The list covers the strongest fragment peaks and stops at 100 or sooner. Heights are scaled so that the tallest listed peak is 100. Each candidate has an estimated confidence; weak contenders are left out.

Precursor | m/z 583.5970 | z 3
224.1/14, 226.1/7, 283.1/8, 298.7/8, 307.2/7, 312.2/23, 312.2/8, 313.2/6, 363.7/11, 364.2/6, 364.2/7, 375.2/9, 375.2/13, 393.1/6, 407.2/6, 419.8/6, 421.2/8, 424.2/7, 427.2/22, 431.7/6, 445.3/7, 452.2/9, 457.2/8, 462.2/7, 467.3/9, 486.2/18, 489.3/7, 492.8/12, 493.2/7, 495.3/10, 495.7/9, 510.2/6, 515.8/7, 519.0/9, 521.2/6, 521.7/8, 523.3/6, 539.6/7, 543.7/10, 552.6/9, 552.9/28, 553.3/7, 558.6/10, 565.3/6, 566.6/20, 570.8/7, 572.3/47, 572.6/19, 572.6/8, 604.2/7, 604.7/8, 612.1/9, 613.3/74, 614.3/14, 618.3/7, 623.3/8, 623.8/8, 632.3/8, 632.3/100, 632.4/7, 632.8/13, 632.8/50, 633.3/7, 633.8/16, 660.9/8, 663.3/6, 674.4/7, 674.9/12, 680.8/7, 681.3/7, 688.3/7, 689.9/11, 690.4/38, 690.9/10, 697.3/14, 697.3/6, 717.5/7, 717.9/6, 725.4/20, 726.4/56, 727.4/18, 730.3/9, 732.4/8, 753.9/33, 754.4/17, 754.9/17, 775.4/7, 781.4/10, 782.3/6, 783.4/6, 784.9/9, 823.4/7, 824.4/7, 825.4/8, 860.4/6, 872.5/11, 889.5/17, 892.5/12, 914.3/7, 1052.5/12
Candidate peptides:
  NQGADPNYYIWDHR: 99%
Modified residues: none | Chemical formula: C78H105N23O24 | Calculated monoisotopic mass: 1747.7703 Da | Precursor error: -0.6 ppm | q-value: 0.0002 | From protein: Saccharolysin (PRD1, P25375) | Position in protein: 347-360 | Peptide ends: one end was not made by the enzyme
What each peak is: 312.2 y2+ +HR; 427.2 y3+ +D; 613.3 y4+ +W; 726.4 y5+ +I; 363.7 y5++; 889.5 y6+ +Y; 1052.5 y7+ +Y; 632.3 y9++ +PN; 689.9 y10++ +D; 725.4 y11++ +A; 753.9 y12++ +G; 486.2 b5+; 697.3 b7+ +PN; 860.4 b8+ +Y; 872.5 y6-NH3+; 226.1 b2-NH3+; 283.1 b3-NH3+; 565.3 b6-H2O+; 614.3 y4+ isotope; 727.4 y5+ isotope

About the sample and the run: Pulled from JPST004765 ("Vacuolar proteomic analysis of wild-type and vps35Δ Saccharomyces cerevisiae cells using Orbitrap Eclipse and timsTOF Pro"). The analysed material came from Saccharomyces cerevisiae. Sample conditions: strain: BY4741; material: isolated vacuoles; genotype: wild type; time: stationary phase. enzyme=trypsin. Fragment m/z values are accurate only to about 0.5.